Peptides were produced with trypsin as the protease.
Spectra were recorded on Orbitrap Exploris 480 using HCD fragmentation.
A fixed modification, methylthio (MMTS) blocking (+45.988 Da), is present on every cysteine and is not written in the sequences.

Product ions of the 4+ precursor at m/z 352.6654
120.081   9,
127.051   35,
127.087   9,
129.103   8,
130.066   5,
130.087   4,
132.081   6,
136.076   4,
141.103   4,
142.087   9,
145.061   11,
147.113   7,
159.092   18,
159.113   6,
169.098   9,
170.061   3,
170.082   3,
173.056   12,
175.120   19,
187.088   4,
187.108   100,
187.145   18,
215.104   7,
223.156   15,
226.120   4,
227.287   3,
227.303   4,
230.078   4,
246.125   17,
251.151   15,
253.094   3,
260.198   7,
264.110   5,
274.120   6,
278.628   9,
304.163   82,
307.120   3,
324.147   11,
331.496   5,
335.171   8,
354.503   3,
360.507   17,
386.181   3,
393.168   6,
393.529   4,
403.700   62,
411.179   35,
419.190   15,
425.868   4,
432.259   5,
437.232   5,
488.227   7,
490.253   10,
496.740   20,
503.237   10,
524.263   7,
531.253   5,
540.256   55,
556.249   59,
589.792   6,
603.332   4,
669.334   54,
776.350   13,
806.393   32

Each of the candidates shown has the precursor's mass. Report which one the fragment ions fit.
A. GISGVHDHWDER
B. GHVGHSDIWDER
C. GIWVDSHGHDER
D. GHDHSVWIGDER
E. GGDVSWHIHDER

Final answer: E, GGDVSWHIHDER. Looking at matched b and y ions, we get 3 for A, 4 for B, 5 for C, 3 for D and 16 for E.

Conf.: near certain
Assignments:
y1	175.120
y2	304.163
y3	419.190
y4	556.249
y4(2+)	278.628
y5	669.334
y5(2+)	335.171
y6	806.393
y6(2+)	403.700
y7(2+)	496.740
y7(3+)	331.496
y8(2+)	540.256
y8(3+)	360.507
y9(2+)	589.792
y9(3+)	393.529
b3	230.078
y7-NH3(2+)	488.227
y8-H2O(2+)	531.253
int GD-CO	145.061
int VS-CO	159.113
int VS-H2O	169.098
int GD	173.056
int VS	187.108
int DV	215.104
int HI-CO	223.156
int SW-CO	246.125
int HI	251.151
int HD	253.094
int SW	274.120
int WH	324.147
int SWH-H2O	393.168
int SWH	411.179
int WHI	437.232
int HIHD	503.237
int SWHI	524.263
W immonium	159.092